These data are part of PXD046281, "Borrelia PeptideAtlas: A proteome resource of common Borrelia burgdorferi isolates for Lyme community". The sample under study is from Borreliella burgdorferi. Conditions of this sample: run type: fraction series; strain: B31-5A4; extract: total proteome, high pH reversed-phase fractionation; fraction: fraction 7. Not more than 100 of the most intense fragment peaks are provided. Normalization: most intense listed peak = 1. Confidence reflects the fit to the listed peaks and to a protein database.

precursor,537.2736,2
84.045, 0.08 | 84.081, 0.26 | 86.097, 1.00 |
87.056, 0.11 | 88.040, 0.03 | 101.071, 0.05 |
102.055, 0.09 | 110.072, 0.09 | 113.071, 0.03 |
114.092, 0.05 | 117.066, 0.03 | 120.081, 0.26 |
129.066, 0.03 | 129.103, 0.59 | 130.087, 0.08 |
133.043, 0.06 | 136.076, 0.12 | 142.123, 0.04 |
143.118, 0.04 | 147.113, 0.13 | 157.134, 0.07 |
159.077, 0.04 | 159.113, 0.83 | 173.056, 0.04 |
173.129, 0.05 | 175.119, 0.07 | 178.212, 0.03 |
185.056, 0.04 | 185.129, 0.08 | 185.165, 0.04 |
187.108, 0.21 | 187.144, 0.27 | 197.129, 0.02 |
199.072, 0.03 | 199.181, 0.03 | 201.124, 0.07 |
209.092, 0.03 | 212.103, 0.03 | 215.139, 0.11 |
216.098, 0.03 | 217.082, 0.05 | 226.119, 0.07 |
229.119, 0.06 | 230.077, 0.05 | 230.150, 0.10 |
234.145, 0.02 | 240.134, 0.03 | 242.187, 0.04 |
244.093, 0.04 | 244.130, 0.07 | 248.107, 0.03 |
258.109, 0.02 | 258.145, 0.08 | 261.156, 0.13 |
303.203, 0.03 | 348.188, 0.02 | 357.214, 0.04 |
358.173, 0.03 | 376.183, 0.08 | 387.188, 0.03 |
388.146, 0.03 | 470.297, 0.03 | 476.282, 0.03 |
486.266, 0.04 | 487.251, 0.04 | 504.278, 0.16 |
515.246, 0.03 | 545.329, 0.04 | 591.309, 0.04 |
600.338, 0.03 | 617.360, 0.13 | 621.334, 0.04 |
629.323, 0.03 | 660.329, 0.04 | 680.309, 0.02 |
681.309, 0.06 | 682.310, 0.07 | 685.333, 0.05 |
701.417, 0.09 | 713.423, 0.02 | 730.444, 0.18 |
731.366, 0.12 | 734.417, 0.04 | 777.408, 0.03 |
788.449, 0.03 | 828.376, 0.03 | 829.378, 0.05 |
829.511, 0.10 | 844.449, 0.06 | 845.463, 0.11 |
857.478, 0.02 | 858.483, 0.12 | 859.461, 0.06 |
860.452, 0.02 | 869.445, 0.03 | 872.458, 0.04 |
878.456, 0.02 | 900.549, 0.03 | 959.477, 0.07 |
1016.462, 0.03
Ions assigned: imm E-H2O 84.045 | imm K-NH3 84.081 | imm L/I 86.097 | imm N 87.056 | imm E 102.055 | y1-H2O 129.103 | y1-NH3 130.087 | y1 147.113 | a2 201.124 | b2 229.119 | y2-NH3 244.130 | y2 261.156 | y3-H2O 358.173 | y3 376.183
Interpretation: IN(+0.98)NEIIN(+0.98)NK
Chance of being right: 85%
Next best: other (15%)
Molecular formula: C45H76N12O18
Theoretical neutral mass: 1072.5401 Da
Observed mass: 1072.533 Da
Residues the ladder does not order: I1-N2, N3-I6